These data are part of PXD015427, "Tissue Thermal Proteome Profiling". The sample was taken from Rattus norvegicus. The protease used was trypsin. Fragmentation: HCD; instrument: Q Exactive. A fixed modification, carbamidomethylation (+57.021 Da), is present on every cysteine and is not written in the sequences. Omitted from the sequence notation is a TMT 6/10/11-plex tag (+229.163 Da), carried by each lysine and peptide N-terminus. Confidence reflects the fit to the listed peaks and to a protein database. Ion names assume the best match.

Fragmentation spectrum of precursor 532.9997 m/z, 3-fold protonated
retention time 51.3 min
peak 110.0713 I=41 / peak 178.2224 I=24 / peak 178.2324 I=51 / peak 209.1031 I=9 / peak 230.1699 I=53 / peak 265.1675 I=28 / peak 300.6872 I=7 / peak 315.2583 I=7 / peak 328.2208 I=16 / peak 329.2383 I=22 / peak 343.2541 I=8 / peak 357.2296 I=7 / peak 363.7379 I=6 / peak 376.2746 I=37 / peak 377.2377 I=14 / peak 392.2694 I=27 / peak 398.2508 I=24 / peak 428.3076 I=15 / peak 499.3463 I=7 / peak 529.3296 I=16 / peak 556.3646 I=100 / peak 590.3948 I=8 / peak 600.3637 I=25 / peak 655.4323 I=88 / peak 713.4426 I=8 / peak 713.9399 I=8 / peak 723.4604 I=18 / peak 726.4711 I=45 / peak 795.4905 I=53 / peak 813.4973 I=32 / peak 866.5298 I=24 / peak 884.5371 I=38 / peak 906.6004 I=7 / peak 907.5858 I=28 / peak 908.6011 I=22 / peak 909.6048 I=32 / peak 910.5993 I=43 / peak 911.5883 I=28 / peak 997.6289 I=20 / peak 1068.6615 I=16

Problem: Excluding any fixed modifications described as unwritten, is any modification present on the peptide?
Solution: Yes. On the peptide: oxidation on H11.

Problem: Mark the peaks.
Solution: 376.2746 is y1 +K | 529.3296 is y2 +H(+15.99) | 265.1675 is y2 2+ | 600.3637 is y3 +A | 300.6872 is y3 2+ | 713.4426 is y4 +L | 357.2296 is y4 2+ | 329.2383 is b1 +V | 428.3076 is b2 +V | 499.3463 is b3 +A | 556.3646 is b4 +G | 655.4323 is b5 +V | 726.4711 is b6 +A | 813.4973 is b7 +S | 884.5371 is b8 +A | 997.6289 is b9 +L | 1068.6615 is b10 +A | 795.4905 is b7-H2O | 866.5298 is b8-H2O | 110.0713 is Imm-H | 230.1699 is intact tag

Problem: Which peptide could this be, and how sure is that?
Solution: VVAGVASALAH(+15.99)K
Match probability: 0.90

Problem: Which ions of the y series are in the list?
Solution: y1, y2, y3 and y4.